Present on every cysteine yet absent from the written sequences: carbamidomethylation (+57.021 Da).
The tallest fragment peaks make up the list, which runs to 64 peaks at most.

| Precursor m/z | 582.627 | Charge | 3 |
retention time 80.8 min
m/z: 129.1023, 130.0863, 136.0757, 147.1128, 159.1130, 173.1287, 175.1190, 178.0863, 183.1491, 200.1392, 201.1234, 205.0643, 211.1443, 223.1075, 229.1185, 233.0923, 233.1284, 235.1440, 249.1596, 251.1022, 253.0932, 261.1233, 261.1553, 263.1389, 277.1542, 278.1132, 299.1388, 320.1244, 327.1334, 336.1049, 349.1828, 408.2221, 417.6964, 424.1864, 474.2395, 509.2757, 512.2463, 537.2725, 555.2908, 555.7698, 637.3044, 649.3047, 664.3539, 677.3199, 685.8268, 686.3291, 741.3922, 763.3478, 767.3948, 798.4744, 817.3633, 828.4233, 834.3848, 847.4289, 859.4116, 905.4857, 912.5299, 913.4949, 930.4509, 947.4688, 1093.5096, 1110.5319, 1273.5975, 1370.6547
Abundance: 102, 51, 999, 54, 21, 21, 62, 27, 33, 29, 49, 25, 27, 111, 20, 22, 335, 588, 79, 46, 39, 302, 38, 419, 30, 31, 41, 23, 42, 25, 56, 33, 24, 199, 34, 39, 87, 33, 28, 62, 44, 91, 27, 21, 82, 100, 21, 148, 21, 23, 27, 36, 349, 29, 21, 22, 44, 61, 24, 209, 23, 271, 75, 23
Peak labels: y1 = 175.1190; y3 = 349.1828; y4 = 512.2463; y5 = 649.3047; y6 = 763.3478; y7 = 834.3848; y7 2+ = 417.6964; y8 = 947.4688; y8 2+ = 474.2395; y9 = 1110.5319; y9 2+ = 555.7698; y10 = 1273.5975; y10 2+ = 637.3044; y11 = 1370.6547; y11 2+ = 685.8268; b2 = 263.1389; y7-NH3 = 817.3633; y8-NH3 = 930.4509; y9-NH3 = 1093.5096; y11-NH3 2+ = 677.3199; a2 = 235.1440; IP-CO internal = 183.1491; IP internal = 211.1443; YS-CO internal = 223.1075; YS-H2O internal = 233.0923; PY-CO internal = 233.1284; YI-CO internal = 249.1596; YS internal = 251.1022; PY internal = 261.1233; YI internal = 277.1542; YY-CO internal = 299.1388; YY internal = 327.1334; PYY internal = 424.1864; YIPY internal = 537.2725; immonium Y = 136.0757; y11 2+ isotope = 686.3291
Best hit: VYIPYYIANHYSSR
Certainty: firm
Molecular formula: C83H116N20O22; Calculated monoisotopic mass: 1744.8573 Da; Matched intensity: 84%; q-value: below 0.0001; Measured neutral mass: 1744.859 Da; Stretches of unproven order: V1-Y2

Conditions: Organism(s): Dicentrarchus labrax. Sample conditions: material: liver; time: 85 days of feeding. Digestion was done with trypsin. Tandem mass spectra were obtained on Q Exactive.